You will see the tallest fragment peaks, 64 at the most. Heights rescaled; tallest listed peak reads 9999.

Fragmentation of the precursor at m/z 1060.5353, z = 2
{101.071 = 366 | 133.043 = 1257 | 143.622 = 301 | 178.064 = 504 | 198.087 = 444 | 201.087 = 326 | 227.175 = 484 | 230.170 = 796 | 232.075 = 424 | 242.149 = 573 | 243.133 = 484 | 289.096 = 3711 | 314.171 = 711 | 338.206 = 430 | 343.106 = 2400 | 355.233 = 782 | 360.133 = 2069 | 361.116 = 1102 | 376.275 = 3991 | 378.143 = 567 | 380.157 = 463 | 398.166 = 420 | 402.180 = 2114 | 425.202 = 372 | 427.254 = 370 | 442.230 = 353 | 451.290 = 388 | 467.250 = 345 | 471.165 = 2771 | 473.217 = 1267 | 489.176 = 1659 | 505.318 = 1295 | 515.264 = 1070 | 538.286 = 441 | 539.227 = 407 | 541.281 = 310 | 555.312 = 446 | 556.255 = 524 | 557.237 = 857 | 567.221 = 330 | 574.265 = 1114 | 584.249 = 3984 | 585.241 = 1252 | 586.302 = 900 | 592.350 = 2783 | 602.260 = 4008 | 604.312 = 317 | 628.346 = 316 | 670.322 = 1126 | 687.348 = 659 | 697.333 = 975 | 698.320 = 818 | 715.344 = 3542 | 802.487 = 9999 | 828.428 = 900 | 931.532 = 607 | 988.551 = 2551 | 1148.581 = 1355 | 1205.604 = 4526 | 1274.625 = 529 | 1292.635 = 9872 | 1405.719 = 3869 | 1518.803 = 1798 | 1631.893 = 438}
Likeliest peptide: EAC(cam)QLLISGC(cam)GEPLSEK(tmt) - 99%
Molecular formula: C86[13C]4H151N22[15N]O31S2
Backbone bonds with an ion: 14 of 16
Protein match: Lactate utilization protein (DQK91_10510, A0A6P1ZIQ6)
Location: 42-58
Measured neutral mass: 2119.056 Da
Peaks accounted for: 376.275 -> y1, 505.318 -> y2, 592.350 -> y3, 802.487 -> y5, 931.532 -> y6, 988.551 -> y7, 1148.581 -> y8, 1205.604 -> y9, 1292.635 -> y10, 1405.719 -> y11, 1518.803 -> y12, 1631.893 -> y13, 201.087 -> b2, 361.116 -> b3, 489.176 -> b4, 602.260 -> b5, 715.344 -> b6, 828.428 -> b7, 1274.625 -> y10-H2O, 343.106 -> b3-H2O, 471.165 -> b4-H2O, 584.249 -> b5-H2O, 697.333 -> b6-H2O, 698.320 -> b6-NH3, 574.265 -> a5, 687.348 -> a6, 227.175 -> internal LL, 232.075 -> internal AC(cam), 242.149 -> internal QL, 289.096 -> internal C(cam)Q, 355.233 -> internal QLL, 360.133 -> internal AC(cam)Q, 402.180 -> internal C(cam)QL, 473.217 -> internal AC(cam)QL, 515.264 -> internal C(cam)QLL, 101.071 -> imm. Q, 133.043 -> imm. C(cam), 230.170 -> whole tag

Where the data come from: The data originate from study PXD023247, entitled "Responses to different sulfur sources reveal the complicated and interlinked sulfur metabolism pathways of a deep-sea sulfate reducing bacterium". Sample origin: Oceanidesulfovibrio marinus. Sample conditions: run type: fraction series; strain: CS1; material: cells. Proteins were subjected to digestion with trypsin. The fragmentation method was HCD, and the measurements were made on Q Exactive Plus.